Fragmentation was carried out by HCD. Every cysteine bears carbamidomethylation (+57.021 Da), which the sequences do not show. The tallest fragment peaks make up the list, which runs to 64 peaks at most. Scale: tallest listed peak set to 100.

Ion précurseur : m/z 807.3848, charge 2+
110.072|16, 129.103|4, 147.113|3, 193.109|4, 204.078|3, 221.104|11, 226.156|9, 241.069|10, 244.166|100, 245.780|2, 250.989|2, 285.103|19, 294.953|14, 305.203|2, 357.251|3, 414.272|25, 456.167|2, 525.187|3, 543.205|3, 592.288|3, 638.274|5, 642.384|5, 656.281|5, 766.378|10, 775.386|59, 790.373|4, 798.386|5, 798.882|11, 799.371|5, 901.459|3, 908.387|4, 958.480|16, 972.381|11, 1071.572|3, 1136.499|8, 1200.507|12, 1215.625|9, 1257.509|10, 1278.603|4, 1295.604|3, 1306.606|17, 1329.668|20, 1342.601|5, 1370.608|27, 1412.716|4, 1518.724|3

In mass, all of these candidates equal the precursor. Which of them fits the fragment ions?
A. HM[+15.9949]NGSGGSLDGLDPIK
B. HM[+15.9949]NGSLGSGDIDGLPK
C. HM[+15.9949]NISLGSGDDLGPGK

Choice B (HM[+15.9949]NGSLGSGDIDGLPK).

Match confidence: 99%
Ion assignments: 147.11 is y(1) +K, 244.17 is y(2) +P, 357.25 is y(3) +L, 414.27 is y(4) +G, 642.38 is y(6) +ID, 901.46 is y(9) +SGD, 958.48 is y(10) +G, 1071.57 is y(11) +L, 1215.63 is y(13) +GS, 1329.67 is y(14) +N, 285.10 is b(2) +HM[+15.9949], 456.17 is b(4) +NG, 543.21 is b(5) +S, 656.28 is b(6) +L, 972.38 is b(10), 1200.51 is b(12) +ID, 1257.51 is b(13) +G, 1370.61 is b(14) +L, 129.10 is y(1)-H2O, 226.16 is y(2)-H2O, 221.10 is b(2)-CH4SO, 525.19 is b(5)-H2O, 592.29 is b(6)-CH4SO, 638.27 is b(6)-H2O, 908.39 is b(10)-CH4SO, 1136.50 is b(12)-CH4SO, 1306.61 is b(14)-CH4SO, 1342.60 is a(14), 775.39 is p-CH4SO++, 798.39 is p-H2O++, 798.88 is p-NH3++, 110.07 is immonium H